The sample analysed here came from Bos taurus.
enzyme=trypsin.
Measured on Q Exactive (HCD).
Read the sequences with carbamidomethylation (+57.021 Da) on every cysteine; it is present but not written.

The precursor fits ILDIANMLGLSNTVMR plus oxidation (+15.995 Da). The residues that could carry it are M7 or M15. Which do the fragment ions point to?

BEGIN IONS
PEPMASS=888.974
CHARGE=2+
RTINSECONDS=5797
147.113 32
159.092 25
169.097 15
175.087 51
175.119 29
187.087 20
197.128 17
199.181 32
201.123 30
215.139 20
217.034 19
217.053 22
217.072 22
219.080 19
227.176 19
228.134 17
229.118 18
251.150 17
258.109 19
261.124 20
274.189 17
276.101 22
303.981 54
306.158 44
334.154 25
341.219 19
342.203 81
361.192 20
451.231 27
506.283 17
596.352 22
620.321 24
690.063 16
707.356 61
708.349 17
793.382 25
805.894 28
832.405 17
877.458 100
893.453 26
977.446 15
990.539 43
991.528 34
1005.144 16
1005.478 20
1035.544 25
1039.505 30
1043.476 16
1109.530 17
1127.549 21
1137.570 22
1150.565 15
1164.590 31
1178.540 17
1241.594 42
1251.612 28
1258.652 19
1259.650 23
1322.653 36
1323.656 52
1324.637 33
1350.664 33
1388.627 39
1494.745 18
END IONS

A fit to y_2+ at 306.158, y_6+ at 707.356 and y_8+ at 877.458 is obtained with M7 and not with M15. Site: M7. Peptide: ILDIANM[+15.9949]LGLSNTVMR.

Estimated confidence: 99%
Labelled peaks:
y_1+: 175.119
y_2+: 306.158
y_4+: 506.283
y_5+: 620.321
y_6+: 707.356
y_8+: 877.458
y_9+: 990.539
y_10+: 1137.570
y_11+: 1251.612
y_12+: 1322.653
b_2+: 227.176
b_3+: 342.203
y_12-CH4SO+: 1258.652
a_2+: 199.181
y_12-CH4SO+ isotope: 1259.650
y_12+ isotope: 1323.656